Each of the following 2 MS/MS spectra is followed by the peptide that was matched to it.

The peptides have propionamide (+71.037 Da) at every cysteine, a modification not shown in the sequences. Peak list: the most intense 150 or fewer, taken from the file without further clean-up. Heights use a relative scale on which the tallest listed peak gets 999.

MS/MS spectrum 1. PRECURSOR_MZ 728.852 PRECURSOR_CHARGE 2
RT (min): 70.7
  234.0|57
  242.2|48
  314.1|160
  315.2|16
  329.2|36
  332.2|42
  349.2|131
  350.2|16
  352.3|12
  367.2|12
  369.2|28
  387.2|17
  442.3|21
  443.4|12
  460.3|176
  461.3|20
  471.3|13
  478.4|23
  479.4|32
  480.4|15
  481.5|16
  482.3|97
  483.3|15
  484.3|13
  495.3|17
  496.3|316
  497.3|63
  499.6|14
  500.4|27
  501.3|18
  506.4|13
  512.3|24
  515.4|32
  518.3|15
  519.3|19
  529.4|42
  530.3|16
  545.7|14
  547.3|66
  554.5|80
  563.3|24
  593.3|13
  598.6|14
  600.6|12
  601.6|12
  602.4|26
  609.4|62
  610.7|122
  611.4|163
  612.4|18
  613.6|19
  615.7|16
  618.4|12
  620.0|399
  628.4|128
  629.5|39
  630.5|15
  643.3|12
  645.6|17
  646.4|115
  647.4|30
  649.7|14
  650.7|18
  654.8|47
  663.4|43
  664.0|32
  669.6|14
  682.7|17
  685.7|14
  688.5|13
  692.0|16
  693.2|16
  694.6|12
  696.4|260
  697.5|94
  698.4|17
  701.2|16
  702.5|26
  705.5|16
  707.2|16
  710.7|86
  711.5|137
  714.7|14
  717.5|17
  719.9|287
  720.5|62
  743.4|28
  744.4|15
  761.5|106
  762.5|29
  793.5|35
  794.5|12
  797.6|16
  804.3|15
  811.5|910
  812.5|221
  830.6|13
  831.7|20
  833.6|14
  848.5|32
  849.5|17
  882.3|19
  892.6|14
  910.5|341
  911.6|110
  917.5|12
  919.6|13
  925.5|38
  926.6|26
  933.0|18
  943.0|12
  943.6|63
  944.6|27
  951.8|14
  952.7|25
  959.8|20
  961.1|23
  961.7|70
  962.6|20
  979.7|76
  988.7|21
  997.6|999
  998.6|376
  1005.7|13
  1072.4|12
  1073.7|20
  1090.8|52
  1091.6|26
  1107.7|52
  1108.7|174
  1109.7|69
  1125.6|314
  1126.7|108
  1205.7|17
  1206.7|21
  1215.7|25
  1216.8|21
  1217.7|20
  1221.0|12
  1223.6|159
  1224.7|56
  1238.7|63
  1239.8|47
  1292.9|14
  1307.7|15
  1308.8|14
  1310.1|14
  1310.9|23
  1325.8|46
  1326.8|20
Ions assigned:
  314.1 b3-H2O
  349.2 y3
  350.2 y3+i
  442.3 b4-H2O
  460.3 b4
  461.3 b4+i
  479.4 y4-NH3
  496.3 y4
  497.3 y4+i
  529.4 b5-H2O
  547.3 b5
  554.5 y10-H2O(2+)
  609.4 y5
  620.0 y11(2+)
  628.4 b6-H2O
  646.4 b6
  647.4 b6+i
  663.4 y12(2+)
  696.4 y6
  697.5 y6+i
  719.9 precursor-H2O(2+)
  743.4 b7-H2O
  761.5 b7
  762.5 b7+i
  793.5 y7-H2O
  811.5 y7
  812.5 y7+i
  848.5 b8
  849.5 b8+i
  910.5 y8
  911.6 y8+i
  961.7 b9
  962.6 b9+i
  997.6 y9
  998.6 y9+i
  1107.7 y10-H2O
  1108.7 b10
  1109.7 b10+i
  1125.6 y10
  1126.7 y10+i
  1223.6 b11
  1224.7 b11+i
  1238.7 y11
  1239.8 y11+i
  1325.8 y12
  1326.8 y12+i
Call: MSLQSVDSIFDSK, probability 99%

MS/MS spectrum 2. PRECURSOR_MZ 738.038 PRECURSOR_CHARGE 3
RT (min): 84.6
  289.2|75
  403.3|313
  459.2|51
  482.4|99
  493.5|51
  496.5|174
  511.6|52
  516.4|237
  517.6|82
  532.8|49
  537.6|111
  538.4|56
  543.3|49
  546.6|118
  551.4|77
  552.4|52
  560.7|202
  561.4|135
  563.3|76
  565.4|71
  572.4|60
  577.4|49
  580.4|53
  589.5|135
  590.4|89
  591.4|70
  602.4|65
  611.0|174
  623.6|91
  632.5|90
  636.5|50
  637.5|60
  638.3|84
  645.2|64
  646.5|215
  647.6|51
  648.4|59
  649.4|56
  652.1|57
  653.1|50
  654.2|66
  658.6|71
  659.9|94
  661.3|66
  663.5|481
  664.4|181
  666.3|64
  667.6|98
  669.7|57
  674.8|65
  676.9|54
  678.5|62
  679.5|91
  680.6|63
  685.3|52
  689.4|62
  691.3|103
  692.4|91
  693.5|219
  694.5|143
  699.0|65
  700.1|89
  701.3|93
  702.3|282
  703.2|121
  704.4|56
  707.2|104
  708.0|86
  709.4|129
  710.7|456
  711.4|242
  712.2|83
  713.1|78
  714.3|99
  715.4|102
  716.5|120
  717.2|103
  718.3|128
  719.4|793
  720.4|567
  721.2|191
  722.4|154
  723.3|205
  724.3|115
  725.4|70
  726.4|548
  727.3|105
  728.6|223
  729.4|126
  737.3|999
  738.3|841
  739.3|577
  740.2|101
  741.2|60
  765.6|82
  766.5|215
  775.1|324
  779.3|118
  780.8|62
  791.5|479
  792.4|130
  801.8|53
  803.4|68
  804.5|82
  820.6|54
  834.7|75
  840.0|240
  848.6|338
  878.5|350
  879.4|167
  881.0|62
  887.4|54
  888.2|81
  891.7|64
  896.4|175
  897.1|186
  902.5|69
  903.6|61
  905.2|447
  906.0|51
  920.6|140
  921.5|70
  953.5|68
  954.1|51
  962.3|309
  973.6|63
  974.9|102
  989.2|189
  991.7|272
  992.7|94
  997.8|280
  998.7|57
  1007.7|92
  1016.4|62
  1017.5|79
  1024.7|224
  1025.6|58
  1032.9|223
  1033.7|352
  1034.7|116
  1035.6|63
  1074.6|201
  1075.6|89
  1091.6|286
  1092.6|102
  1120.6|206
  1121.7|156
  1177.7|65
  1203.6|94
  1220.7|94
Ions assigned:
  663.5 y7
  664.4 y7+i
  704.4 b7-H2O
  710.7 y18(2+)
  711.4 b17(2+)
  791.5 y9
  792.4 y9+i
  848.6 y10
  1033.7 y13
  1034.7 y13+i
  1074.6 b12-H2O
  1075.6 b12-H2O+i
  1120.6 y14
  1121.7 y14+i
  1177.7 y15
Call: KDGNHGLAGKGGSGGAGGAGGFGGIR, probability 90%; alternatively LGEHNIDVLEGNEQFINAAK isolated at M+1, probability 5%
Different peptides fit this precursor.

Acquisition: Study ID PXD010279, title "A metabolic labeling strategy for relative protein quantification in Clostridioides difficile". Source organism: Clostridioides difficile 630. The study establishes 15N metabolic labeling for relative protein quantification in Clostridioides difficile 630Δerm. Cytosolic proteomes of cells grown in complex medium (BHI) and two minimal media (CDMM, CDCM), harvested in late exponential and early stationary phase in biological triplicates, were spiked with a 15N-labelled heavy standard and compared with label-free quantification (NSAF, LFQ). Cytosolic protein from sonicated cells, 14N sample mixed 1:1 with 15N heavy standard, SDS-PAGE with 10 gel slices, in-gel trypsin digestion, iRT peptides; nanoLC C18 80 min gradient, LTQ Orbitrap Velos Pro, top-20 DDA. Digestion was done with trypsin. The instrument in this experiment was LTQ Orbitrap Velos; ions were fragmented by CID. The fragment scans are low resolution (about ±0.5 m/z).